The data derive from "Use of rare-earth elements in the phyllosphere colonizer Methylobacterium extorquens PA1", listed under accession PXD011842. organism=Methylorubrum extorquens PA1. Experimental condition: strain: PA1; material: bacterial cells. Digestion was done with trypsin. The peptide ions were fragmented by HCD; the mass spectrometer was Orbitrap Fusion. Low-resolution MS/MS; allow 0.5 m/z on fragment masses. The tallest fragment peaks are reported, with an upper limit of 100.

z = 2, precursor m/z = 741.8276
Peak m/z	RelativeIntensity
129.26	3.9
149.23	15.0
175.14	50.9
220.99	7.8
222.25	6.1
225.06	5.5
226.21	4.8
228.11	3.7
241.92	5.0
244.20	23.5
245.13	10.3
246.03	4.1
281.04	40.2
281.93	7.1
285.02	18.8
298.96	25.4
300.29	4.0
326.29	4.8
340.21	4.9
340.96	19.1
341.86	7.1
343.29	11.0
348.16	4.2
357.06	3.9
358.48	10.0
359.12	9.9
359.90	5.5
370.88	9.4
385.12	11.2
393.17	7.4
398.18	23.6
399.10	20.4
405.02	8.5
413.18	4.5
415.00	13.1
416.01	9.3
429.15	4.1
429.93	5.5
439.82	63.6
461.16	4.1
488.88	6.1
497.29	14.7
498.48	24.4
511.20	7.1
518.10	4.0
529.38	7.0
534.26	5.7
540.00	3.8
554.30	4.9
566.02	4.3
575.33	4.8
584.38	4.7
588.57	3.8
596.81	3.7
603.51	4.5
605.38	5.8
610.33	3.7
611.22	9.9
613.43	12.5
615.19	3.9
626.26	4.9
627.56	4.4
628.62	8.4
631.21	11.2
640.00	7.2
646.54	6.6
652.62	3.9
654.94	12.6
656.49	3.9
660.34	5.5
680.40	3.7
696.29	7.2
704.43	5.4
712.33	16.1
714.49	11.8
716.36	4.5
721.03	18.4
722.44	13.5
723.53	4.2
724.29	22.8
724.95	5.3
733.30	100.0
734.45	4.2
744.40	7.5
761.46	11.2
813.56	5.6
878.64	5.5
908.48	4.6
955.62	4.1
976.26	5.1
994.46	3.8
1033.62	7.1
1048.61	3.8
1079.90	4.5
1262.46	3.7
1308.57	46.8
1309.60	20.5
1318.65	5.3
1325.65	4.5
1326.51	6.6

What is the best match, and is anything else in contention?
FGGGGGGDRFGGGGGDR
Chance of being right: 99%

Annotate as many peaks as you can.
175.14 y1 +R, 461.16 y5, 575.33 y7 +GG, 722.44 y8 +F, 439.82 y9 2+ +R, 497.29 y10 2+ +D, 611.22 y14 2+, 605.38 b8, 761.46 b9 +R, 908.48 b10 +F, 1308.57 b16, 654.94 b16 2+, 704.43 y8-H2O, 1318.65 y16-NH3, 244.20 b3-H2O, 744.40 b9-NH3, 348.16 a5, 733.30 parent-H2O 2+, 723.53 y8 M+1, 1309.60 b16 M+1

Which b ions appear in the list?
b8, b9, b10 and b16.